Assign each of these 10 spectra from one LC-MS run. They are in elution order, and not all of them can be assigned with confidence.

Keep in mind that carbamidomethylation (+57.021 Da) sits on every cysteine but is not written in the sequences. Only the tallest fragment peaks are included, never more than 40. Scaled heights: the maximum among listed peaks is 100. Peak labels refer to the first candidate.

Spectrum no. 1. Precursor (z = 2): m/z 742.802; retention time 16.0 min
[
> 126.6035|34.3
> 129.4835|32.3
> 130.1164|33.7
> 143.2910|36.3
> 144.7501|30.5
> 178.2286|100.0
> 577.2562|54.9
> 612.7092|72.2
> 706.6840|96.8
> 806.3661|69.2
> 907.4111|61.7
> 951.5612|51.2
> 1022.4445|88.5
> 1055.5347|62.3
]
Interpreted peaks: 1022.4445 y9, 806.3661 y7, 907.4111 y8, 577.2562 y5
Candidates, best first:
- SSCQDTTQADTDR [0.90]
Explained intensity: 33%; Backbone bonds with an ion: 4 of 12; Stretches of unproven order: S1-Q4, T7-Q8, A9-R13

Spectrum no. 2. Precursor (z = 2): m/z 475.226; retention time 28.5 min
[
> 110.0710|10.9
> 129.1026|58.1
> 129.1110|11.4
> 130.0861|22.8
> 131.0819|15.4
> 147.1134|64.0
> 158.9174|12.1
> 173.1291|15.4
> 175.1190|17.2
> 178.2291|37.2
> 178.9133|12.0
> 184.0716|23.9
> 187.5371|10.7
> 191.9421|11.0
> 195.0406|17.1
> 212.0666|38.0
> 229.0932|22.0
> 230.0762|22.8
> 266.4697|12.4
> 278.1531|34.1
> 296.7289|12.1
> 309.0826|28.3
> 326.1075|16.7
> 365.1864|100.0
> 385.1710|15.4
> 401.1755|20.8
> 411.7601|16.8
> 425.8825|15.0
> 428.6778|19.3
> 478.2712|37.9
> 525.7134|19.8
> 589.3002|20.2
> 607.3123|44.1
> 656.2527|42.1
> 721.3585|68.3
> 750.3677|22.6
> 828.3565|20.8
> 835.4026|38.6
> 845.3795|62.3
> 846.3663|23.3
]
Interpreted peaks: 365.1864 y3, 721.3585 y6, 147.1134 y1, 129.1026 y1-H2O, 607.3123 y5, 835.4026 y7, 212.0666 b2-NH3, 478.2712 y4, 278.1531 y2, 130.0861 y1-NH3, 229.0932 b2, 589.3002 y5-H2O, 326.1075 b3-NH3
Candidates, best first:
- NNNELSMK [0.99]
Explained intensity: 51%; Backbone bonds with an ion: 7 of 7; Stretches of unproven order: none

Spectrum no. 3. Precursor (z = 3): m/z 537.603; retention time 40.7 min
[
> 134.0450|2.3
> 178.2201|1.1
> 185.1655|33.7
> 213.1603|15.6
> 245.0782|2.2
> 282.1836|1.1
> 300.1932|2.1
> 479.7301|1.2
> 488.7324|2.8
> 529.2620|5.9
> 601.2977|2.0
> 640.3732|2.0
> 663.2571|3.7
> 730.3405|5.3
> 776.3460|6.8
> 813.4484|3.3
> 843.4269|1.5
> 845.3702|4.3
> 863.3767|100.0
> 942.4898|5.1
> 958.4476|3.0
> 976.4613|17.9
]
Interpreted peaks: 863.3767 b8, 776.3460 b7, 845.3702 b8-H2O, 245.0782 int(DE), 300.1932 b3, 282.1836 b3-H2O
Candidates, best first:
- TVVTMDESTSNVVTK [0.50]

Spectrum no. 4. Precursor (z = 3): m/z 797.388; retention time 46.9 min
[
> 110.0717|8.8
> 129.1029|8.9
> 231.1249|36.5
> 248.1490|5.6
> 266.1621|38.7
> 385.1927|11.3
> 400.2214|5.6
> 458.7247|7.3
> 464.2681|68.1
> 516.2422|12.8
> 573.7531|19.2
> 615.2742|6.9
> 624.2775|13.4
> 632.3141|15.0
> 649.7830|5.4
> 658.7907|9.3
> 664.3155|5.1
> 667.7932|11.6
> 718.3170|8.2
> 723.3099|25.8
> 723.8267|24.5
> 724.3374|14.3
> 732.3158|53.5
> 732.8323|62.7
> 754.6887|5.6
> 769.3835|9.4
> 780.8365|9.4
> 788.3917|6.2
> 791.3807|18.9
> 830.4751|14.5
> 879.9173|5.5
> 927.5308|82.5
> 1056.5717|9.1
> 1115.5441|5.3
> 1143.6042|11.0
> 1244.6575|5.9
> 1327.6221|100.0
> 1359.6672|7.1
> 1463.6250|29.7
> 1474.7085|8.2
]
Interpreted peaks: 927.5308 y8, 464.2681 y8++, 732.3158 b12++, 1463.6250 b12, 723.3099 b12-H2O++, 573.7531 b9++, 791.3807 parent-H2O+++, 632.3141 b5, 830.4751 y7, 624.2775 b10++, 516.2422 b8++, 667.7932 b11++, 385.1927 b6++, 1143.6042 y10, 780.8365 b13++, 769.3835 b6, 658.7907 b11-H2O++, 1056.5717 y9, 129.1029 y1-H2O, 110.0717 immonium H, 1474.7085 y13, 458.7247 b7++, 1359.6672 y12, 615.2742 b10-H2O++, 1244.6575 y11, 879.9173 y15++
Candidates, best first:
- NRDFVHFDDTSEPPTETVRK [0.90]
Explained intensity: 60%; Backbone bonds with an ion: 9 of 19; Stretches of unproven order: N1-V5, P14-K20

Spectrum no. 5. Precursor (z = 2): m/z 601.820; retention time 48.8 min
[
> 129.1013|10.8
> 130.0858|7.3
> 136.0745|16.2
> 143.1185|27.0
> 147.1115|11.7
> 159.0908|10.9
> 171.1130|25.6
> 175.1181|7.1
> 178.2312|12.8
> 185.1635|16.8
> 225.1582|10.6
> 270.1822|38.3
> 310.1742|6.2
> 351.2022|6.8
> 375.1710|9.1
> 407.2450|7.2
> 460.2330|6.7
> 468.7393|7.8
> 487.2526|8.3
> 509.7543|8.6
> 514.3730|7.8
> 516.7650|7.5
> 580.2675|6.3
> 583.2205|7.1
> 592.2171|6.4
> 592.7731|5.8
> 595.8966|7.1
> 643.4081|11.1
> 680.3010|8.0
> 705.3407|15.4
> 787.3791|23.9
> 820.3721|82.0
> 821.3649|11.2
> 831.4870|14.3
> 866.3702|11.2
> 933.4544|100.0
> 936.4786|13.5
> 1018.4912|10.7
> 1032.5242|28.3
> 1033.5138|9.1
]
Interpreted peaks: 933.4544 y8, 820.3721 y7, 270.1822 b3, 1032.5242 y9, 143.1185 a2, 171.1130 b2, 705.3407 y6, 147.1115 y1, 129.1013 y1-H2O, 516.7650 y9++, 130.0858 y1-NH3
Candidates, best first:
- GLVLDENSVEK [0.99]
Explained intensity: 55%; Backbone bonds with an ion: 5 of 10; Stretches of unproven order: G1-L2, E6-E10

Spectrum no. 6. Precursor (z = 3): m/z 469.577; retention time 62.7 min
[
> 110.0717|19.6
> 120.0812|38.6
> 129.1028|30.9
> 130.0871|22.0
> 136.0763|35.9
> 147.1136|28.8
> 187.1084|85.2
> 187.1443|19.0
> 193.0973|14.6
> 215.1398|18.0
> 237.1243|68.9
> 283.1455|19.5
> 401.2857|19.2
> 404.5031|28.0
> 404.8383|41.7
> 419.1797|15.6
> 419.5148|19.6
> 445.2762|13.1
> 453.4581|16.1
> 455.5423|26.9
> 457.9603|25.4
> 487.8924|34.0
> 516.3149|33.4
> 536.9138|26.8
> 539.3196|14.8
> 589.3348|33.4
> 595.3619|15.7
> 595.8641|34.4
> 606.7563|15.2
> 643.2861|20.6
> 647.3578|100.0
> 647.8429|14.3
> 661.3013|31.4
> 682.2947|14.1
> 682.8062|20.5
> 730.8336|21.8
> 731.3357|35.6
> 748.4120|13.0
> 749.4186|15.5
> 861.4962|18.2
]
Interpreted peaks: 647.3578 y5, 516.3149 y4, 661.3013 b6, 643.2861 b6-H2O, 401.2857 y3
Candidates, best first:
- KEMGNTVMDIIR [0.90]
Explained intensity: 18%; Backbone bonds with an ion: 4 of 11; Stretches of unproven order: K1-T6, I10-R12

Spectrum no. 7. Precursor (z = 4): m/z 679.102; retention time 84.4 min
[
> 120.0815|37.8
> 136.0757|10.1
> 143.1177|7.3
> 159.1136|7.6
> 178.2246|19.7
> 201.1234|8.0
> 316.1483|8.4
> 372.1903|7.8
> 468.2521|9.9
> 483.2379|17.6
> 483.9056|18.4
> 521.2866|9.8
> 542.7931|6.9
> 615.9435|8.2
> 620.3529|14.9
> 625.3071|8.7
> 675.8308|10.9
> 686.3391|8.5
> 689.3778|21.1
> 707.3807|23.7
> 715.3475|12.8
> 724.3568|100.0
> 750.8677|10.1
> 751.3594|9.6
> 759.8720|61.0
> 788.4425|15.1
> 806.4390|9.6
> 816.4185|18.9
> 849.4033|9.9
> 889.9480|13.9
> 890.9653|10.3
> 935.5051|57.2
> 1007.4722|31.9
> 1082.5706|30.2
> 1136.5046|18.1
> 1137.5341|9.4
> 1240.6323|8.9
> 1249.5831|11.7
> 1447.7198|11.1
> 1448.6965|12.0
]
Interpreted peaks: 724.3568 y12++, 759.8720 y13++, 935.5051 b10, 120.0815 immonium F, 1007.4722 y8, 1082.5706 b11, 707.3807 b8, 689.3778 b8-H2O, 816.4185 y14++, 1136.5046 y9, 483.2379 y12+++, 788.4425 b9-H2O, 620.3529 b7, 889.9480 y15++, 715.3475 y12-H2O++, 1249.5831 y10, 1447.7198 y12, 675.8308 y11++, 750.8677 y13-H2O++, 136.0757 immonium Y, 849.4033 y6, 468.2521 b10++, 521.2866 b6, 751.3594 y13-NH3++, 806.4390 b9, 625.3071 y10++, 686.3391 y5
Candidates, best first:
- AGHVGVVSVEFIAPTLEGTYTSHWR [0.99]
Explained intensity: 82%; Backbone bonds with an ion: 14 of 24; Stretches of unproven order: A1-V6, G18-T19, T21-R25

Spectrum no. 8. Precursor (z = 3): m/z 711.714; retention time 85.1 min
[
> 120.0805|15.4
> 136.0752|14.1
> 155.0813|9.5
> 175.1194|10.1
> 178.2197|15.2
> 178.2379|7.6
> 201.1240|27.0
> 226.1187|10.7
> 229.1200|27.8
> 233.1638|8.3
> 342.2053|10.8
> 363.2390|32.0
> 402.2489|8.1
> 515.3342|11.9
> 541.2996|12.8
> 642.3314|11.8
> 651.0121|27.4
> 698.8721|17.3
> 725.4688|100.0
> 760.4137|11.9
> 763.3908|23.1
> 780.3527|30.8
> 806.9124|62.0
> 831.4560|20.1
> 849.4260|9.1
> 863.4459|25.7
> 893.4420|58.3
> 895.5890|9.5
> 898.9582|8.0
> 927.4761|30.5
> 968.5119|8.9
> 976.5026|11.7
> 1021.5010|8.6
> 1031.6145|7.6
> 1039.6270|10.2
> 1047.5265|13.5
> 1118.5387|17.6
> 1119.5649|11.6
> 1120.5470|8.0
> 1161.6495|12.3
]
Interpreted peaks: 725.4688 y6, 363.2390 y6++, 229.1200 b2, 201.1240 a2, 136.0752 immonium Y, 515.3342 y4, 342.2053 b3, 1039.6270 y10, 175.1194 y1, 895.5890 y8, 402.2489 y3
Candidates, best first:
- DLIYDATASGSGSGLPLLVQR [0.90]
Explained intensity: 34%; Backbone bonds with an ion: 8 of 20; Stretches of unproven order: D1-L2, Y4-S11, G12-S13, G14-L15, P16-L17, V19-Q20

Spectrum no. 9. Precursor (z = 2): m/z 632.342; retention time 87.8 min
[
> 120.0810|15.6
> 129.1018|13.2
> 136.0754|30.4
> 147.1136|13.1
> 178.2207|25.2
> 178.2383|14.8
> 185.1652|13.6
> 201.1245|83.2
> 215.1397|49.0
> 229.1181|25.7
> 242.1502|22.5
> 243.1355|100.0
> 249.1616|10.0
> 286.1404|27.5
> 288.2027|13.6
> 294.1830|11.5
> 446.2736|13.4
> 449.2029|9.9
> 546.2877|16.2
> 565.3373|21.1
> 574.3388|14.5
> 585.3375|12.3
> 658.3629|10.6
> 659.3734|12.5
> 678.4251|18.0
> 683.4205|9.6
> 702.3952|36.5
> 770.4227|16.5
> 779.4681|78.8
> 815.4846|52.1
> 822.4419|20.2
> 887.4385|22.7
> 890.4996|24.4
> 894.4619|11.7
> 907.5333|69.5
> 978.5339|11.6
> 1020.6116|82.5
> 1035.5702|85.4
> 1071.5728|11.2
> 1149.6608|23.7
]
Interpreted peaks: 1035.5702 y8, 201.1245 a2, 815.4846 y6, 702.3952 y5, 136.0754 immonium Y, 286.1404 b3, 229.1181 b2, 574.3388 y4, 446.2736 y3, 129.1018 y1-H2O, 147.1136 y1, 978.5339 y7, 449.2029 b4
Candidates, best first:
- DLGYLQQWLK [0.99]
Explained intensity: 36%; Backbone bonds with an ion: 7 of 9; Stretches of unproven order: D1-L2, W8-L9

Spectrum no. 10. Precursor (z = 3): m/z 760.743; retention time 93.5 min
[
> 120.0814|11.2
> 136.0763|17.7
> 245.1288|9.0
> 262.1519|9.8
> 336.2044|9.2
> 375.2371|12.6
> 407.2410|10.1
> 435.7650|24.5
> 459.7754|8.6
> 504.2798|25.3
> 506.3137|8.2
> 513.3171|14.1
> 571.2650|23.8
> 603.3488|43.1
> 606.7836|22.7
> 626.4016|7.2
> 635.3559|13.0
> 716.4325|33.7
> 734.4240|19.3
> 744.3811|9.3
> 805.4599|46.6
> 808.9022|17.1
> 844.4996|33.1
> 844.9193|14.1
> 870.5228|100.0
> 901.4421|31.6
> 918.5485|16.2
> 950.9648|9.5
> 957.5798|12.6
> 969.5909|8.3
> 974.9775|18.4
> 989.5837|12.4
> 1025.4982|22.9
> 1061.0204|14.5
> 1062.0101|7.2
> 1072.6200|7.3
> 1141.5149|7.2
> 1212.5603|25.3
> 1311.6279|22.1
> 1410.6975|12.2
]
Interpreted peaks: 870.5228 y7, 1212.5603 b11, 435.7650 y7++, 571.2650 b10++, 606.7836 b11++, 1311.6279 b12, 513.3171 y4, 1410.6975 b13, 120.0814 immonium F, 969.5909 y8, 1141.5149 b10, 626.4016 y5
Candidates, best first:
- SGIM[Oxidation]EEHLLDAVVPFLPLQR [0.90]
Explained intensity: 36%; Backbone bonds with an ion: 6 of 19; Stretches of unproven order: S1-D10, P14-F15, P17-R20

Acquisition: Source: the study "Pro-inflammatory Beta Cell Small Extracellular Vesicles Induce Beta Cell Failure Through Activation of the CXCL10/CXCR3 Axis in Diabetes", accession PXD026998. organism=Mus musculus. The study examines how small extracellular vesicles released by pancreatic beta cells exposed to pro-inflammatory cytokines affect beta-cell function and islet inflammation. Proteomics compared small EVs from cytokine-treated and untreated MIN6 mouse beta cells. Conditions of this sample: strain: MIN6; material: small extracellular vesicles from beta cells. Proteolysis: trypsin. Mass spectrometer Orbitrap Fusion Lumos, fragmentation HCD.